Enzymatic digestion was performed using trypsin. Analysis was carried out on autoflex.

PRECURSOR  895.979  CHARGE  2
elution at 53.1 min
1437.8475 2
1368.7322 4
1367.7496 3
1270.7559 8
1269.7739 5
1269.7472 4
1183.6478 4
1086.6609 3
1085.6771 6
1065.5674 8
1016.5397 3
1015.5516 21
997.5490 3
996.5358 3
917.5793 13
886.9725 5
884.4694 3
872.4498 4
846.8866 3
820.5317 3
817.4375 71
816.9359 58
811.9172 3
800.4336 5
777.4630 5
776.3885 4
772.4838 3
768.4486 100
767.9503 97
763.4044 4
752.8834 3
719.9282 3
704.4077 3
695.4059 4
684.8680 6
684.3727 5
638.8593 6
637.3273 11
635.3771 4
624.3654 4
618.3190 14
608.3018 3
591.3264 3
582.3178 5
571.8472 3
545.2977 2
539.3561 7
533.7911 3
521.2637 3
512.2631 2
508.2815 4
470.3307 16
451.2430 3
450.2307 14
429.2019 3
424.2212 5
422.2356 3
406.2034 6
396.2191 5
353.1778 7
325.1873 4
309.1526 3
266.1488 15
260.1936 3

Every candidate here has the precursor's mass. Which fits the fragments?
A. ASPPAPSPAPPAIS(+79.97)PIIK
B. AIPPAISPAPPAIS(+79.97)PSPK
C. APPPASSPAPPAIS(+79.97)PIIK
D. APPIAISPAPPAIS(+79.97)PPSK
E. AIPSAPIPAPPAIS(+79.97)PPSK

The answer is ASPPAPSPAPPAIS(+79.97)PIIK, option A.

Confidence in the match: 0.99
Fragment assignments: {"768.45": "y16-98^2+i", "767.95": "y16-98^2", "817.44": "y16^2+i", "816.94": "y16^2", "1015.55": "y9", "470.33": "y4", "266.15": "int. PPA", "450.23": "int. PPAPS", "917.58": "y9-98", "637.33": "y5", "539.36": "y5-98", "353.18": "b4", "406.20": "b5-18", "1085.68": "y11-98", "684.87": "y13^2+i", "424.22": "b5", "684.37": "y13^2", "886.97": "prec-18^2", "396.22": "a5", "508.28": "y9^2", "1183.65": "y11", "776.39": "b9", "325.19": "a4", "635.38": "y13-98^2", "1269.75": "y13-98", "820.53": "y8-98", "997.55": "y9-18", "1367.75": "y13", "521.26": "b6", "608.30": "b7", "260.19": "y2", "1437.85": "y15-98"}